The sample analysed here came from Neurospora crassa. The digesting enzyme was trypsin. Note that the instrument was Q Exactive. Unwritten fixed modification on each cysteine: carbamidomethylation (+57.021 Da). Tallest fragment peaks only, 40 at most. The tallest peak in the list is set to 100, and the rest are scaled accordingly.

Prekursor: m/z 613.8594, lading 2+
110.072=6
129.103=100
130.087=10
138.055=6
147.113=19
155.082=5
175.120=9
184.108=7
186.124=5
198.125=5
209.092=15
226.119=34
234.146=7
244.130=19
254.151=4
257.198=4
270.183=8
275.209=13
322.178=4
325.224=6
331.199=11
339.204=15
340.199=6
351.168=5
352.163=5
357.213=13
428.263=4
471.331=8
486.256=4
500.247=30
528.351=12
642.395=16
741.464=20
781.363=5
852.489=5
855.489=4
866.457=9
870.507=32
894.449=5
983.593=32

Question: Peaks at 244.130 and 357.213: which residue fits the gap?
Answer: That is a gap of 113.083, so it matches leucine or isoleucine (L/I) (residue mass 113.084).

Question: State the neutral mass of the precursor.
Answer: Neutral mass: 1225.704 Da; formula: (m/z − 1.00728) × 2.

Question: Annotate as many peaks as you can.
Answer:
147.113	y1
275.209	y2
471.331	y4
528.351	y5
642.395	y6
741.464	y7
870.507	y8
983.593	y9
244.130	b2
357.213	b3
486.256	b4
129.103	y1-H2O
130.087	y1-NH3
257.198	y2-H2O
852.489	y8-H2O
226.119	b2-H2O
339.204	b3-H2O
155.082	internal GP
254.151	internal GPV
325.224	internal PVK

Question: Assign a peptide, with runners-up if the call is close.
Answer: DKLEVNGPVKK
P(correct): 0.99

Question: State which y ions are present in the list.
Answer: y1, y2, y4, y5, y6, y7, y8 and y9.

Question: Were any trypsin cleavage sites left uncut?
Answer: Yes: after K2 and K10 (2 in all).

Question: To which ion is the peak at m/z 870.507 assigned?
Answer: At m/z 870.507: y8, corresponding to the last 8 residues (EVNGPVKK), charge 1+.

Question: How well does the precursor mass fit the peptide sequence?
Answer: With a calculated m/z of 613.8588, the error comes to +1.0 ppm.